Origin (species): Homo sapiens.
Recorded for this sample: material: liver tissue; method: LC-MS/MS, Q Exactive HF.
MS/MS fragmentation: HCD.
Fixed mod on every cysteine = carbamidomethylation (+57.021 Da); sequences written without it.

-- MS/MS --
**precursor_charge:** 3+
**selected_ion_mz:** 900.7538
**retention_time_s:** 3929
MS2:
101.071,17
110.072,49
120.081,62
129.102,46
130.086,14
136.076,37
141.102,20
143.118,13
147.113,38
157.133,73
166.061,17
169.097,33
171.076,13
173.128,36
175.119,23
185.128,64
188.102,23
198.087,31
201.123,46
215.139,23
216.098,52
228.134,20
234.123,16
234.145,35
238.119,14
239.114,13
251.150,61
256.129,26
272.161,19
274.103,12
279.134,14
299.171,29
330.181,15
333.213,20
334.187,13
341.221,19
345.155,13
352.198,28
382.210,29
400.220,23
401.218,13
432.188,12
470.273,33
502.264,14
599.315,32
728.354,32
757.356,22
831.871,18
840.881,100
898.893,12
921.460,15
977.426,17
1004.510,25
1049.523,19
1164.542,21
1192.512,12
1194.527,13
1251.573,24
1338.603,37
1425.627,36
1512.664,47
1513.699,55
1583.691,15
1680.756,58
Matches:
1. ALNTFSIASDPASSSSCYLEEHVSK | 0.99
Mods: only the fixed ones; Elemental formula: C115H178N30O43S; Theoretical neutral mass: 2699.2385 Da; Explained intensity: 73%; Bond coverage: 18 of 24; Protein match: Cytochrome P450 1A2 (CYP1A2, P05177); Location: 143-167; Neutral mass: 2699.240 Da
Fragment annotation: 110.072 is H immonium | 120.081 is F immonium | 129.102 is y1-18 | 130.086 is y1-17 | 136.076 is Y immonium | 141.102 is internal PA-28 | 147.113 is y1 | 157.133 is a2 | 169.097 is internal PA | 173.128 is internal SI-28 | 185.128 is b2 | 188.102 is internal NT-28 | 198.087 is internal NT-18 | 201.123 is internal SI | 216.098 is internal NT | 228.134 is internal LN | 234.145 is y2 | 238.119 is internal PAS-18 | 256.129 is internal PAS | 272.161 is internal SIA | 274.103 is internal ASD | 299.171 is b3 | 333.213 is y3 | 382.210 is b4-18 | 400.220 is b4 | 470.273 is y4 | 599.315 is y5 | 728.354 is y6 | 831.871 is y15-18^2 | 840.881 is y15^2 | 977.426 is y18^2 | 1004.510 is y8 | 1164.542 is y9 | 1251.573 is y10 | 1338.603 is y11 | 1425.627 is y12 | 1512.664 is y13 | 1583.691 is y14 | 1680.756 is y15